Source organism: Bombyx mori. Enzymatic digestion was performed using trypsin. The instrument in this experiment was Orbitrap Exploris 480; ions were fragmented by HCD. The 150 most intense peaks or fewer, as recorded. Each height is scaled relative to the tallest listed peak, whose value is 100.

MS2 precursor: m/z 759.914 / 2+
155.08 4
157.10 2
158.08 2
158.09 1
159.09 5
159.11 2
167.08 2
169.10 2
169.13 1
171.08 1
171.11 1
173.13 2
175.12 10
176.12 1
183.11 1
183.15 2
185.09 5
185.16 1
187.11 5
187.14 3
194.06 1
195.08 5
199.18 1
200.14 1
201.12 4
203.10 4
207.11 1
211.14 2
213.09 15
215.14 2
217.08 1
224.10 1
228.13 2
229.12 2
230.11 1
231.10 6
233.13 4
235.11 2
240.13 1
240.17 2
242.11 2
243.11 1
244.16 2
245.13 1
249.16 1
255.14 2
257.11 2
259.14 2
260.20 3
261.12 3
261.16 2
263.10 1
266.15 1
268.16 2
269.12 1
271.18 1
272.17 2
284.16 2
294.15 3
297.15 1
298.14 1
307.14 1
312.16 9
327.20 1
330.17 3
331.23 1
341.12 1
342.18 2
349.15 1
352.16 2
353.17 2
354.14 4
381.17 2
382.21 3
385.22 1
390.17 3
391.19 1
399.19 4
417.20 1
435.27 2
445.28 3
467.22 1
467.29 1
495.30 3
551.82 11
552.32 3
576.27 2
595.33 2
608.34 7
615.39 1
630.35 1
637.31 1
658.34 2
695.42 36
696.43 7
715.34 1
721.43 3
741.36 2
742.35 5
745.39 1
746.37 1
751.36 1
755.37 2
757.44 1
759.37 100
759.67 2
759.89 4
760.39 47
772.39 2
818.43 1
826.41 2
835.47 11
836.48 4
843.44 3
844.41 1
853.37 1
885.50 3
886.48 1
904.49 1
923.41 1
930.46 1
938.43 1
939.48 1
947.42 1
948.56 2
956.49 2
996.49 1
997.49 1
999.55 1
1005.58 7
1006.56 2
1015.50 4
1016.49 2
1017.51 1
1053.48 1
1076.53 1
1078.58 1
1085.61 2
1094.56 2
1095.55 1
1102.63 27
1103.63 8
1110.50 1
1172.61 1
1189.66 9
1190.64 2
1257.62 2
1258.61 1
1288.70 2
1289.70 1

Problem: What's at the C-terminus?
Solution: K, that is, lysine.

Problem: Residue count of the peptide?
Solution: Peptide length = 14 residues.

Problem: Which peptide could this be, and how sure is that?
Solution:
1) ETVSPGINLYNALK | firm

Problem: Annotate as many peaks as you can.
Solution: 203.10 a2, 213.09 b2-H2O, 224.10 internal SPG-H2O, 231.10 b2, 242.11 internal SPG, 260.20 y2, 266.15 internal VSP-H2O, 268.16 internal PGI, 284.16 internal VSP, 312.16 b3-H2O, 330.17 b3, 331.23 y3, 349.15 internal YNA, 382.21 internal PGIN, 399.19 b4-H2O, 417.20 b4, 445.28 y4, 495.30 internal PGINL, 551.82 y10^2, 552.32 y10^2 13C, 595.33 y11^2, 608.34 y5, 721.43 y6, 835.47 y7, 836.48 y7 13C, 948.56 y8, 1005.58 y9, 1085.61 y10-NH3, 1102.63 y10, 1103.63 y10 13C, 1189.66 y11